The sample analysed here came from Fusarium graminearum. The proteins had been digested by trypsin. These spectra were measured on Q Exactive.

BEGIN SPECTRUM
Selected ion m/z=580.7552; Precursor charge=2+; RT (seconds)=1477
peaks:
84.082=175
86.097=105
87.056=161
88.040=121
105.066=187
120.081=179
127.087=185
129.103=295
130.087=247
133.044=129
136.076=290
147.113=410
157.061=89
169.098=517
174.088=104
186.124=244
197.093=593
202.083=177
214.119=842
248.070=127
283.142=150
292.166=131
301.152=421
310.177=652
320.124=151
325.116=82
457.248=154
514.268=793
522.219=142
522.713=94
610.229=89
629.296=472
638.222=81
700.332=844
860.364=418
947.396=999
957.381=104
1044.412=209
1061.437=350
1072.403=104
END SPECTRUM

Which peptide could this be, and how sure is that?
1) VNSC[Carbamidomethyl]ADGFYK (0.99)

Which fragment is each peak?
947.396: y_8, 700.332: y_6, 214.119: b_2, 514.268: y_4, 310.177: y_2, 197.093: b_2-NH3, 629.296: y_5, 301.152: b_3, 860.364: y_7, 147.113: y_1, 1061.437: y_9, 129.103: y_1-H2O, 136.076: immonium Y, 130.087: y_1-NH3, 186.124: a_2, 1044.412: y_9-NH3, 120.081: immonium F, 202.083: internal-NS, 84.082: immonium K-NH3, 87.056: immonium N, 457.248: y_3, 320.124: internal-DGF, 283.142: b_3-H2O, 522.219: y_9-H2O²⁺, 292.166: y_2-H2O, 133.044: immonium C(cam), 248.070: internal-SC[Carbamidomethyl], 88.040: immonium D, 174.088: internal-NS-CO, 522.713: y_9-NH3²⁺